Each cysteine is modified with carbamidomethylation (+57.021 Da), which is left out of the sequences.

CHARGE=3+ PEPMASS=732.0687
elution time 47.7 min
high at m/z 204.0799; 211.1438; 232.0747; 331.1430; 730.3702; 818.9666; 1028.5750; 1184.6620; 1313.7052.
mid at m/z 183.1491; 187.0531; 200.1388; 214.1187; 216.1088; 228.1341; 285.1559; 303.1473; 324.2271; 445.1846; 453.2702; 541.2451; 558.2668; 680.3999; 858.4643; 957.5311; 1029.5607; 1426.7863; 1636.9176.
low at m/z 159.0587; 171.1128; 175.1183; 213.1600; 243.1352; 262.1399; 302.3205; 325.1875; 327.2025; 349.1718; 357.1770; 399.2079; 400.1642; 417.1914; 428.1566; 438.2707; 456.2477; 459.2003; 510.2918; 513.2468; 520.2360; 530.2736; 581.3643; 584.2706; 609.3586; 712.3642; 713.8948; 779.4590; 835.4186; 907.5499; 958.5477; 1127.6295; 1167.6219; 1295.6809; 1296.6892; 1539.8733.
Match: CAVNLPLIEGVAVKPLGNSDK
Posterior probability: 99%
PTMs: only the fixed ones; Matched intensity: 85%; Backbone bonds with an ion: 16 of 20; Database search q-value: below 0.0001; Species: Giardia duodenalis; Residues whose order the peaks leave open: C1-A2, P15-L16, G17-N18, D20-K21
Assigned peaks: 171.1128: internal-AV | 183.1491: internal-LP-CO | 200.1388: internal-NL-CO | 204.0799: a2 | 211.1438: internal-LP | 214.1187: internal-VN | 228.1341: internal-NL | 232.0747: b2 | 243.1352: internal-IE | 262.1399: y2 | 285.1559: internal-AVN | 303.1473: a3 | 324.2271: internal-LPL | 325.1875: internal-NLP | 327.2025: internal-VNL | 331.1430: b3 | 349.1718: y3 | 357.1770: y7-NH3²⁺ | 417.1914: a4 | 428.1566: b4-NH3 | 438.2707: internal-NLPL | 445.1846: b4 | 453.2702: internal-PLIE | 510.2918: internal-PLIEG | 520.2360: y5 | 530.2736: a5 | 541.2451: b5-NH3 | 558.2668: b5 | 584.2706: internal-PLGNSD | 609.3586: internal-PLIEGV | 712.3642: y7-H2O | 713.8948: y14²⁺ | 730.3702: y7 | 818.9666: y16²⁺ | 858.4643: y8 | 957.5311: y9 | 1028.5750: y10 | 1127.6295: y11 | 1167.6219: y12-NH3 | 1184.6620: y12 | 1295.6809: y13-H2O | 1296.6892: y13-NH3 | 1313.7052: y13 | 1426.7863: y14 | 1539.8733: y15 | 1636.9176: y16

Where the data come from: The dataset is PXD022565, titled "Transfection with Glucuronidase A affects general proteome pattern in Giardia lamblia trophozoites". Sample from Giardia duodenalis assemblage B. The sample: strain: WBC6; material: trophozoites; genotype: wild type (untransfected); medium: modified TYI-S-33. Proteins were digested with trypsin. Instrument: Q Exactive HF (fragmentation by HCD).